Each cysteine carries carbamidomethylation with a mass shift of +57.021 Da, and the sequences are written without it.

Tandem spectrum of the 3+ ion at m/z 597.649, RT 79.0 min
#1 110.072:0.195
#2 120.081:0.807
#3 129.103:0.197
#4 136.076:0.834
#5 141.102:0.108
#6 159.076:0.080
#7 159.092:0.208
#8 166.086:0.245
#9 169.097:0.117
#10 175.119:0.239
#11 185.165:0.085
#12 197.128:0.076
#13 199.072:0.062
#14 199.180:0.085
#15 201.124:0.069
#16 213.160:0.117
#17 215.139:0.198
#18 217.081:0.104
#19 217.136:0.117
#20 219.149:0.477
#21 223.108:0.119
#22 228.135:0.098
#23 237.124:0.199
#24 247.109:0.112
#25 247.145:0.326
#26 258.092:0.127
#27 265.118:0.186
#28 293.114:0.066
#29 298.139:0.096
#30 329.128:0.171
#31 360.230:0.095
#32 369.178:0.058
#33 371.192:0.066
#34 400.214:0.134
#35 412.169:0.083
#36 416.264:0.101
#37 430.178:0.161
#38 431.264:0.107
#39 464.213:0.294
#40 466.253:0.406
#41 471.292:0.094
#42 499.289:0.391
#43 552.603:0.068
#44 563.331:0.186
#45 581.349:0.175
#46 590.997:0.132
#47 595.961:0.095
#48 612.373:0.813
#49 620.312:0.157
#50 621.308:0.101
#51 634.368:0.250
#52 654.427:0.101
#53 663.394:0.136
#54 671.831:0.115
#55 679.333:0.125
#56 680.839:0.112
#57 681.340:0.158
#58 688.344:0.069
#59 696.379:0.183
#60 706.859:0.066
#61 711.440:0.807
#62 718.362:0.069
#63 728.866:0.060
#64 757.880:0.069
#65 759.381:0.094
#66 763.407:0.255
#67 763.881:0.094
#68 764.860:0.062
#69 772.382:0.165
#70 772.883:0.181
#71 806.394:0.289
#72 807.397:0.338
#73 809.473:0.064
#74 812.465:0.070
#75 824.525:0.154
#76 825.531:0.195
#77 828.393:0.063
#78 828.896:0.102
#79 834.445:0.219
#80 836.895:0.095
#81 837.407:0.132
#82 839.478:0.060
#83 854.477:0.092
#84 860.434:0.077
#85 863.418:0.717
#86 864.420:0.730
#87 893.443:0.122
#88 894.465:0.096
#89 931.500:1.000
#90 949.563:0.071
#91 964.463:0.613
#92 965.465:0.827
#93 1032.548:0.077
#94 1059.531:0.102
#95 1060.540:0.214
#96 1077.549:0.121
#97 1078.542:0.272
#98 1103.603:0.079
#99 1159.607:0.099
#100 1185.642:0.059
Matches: {"FVLAPCATPAEAFIQR": "very strong"}
Calculated monoisotopic mass: 1789.9185 Da
Cleavages seen: 12 of 15
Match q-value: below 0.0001
Source protein: Protein arginine methyltransferase NDUFAF7, mitochondrial (Ndufaf7, Q9CWG8)
Location: 245-260
Species: Mus musculus
Residues whose order the peaks leave open: F1-V2, P5-C6, I14-Q15
Marked peaks:
* 931.500 = y8
* 120.081 = Imm-F
* 219.149 = a2
* 466.253 = y8++
* 247.145 = b2
* 763.407 = y6
* 634.368 = y5
* 175.119 = y1
* 834.445 = y7
* 563.331 = y4
* 329.128 = internal-APC
* 430.178 = internal-PCAT
* 681.340 = y12++ isotope
* 671.831 = y12-H2O++
* 680.839 = y12++
* 431.264 = b4
* 416.264 = y3
* 298.139 = internal-PAE
* 360.230 = b3
* 759.381 = b7
* 763.881 = y14-H2O++
* 1103.603 = y10
* 860.434 = b8
* 1032.548 = y9
* 688.344 = b6
* 369.178 = internal-PAEA

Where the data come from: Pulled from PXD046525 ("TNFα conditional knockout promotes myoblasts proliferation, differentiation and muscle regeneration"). The sample under study is from Mus musculus. The protease here was trypsin. Fragment spectra were generated by HCD and measured on Orbitrap Exploris 480.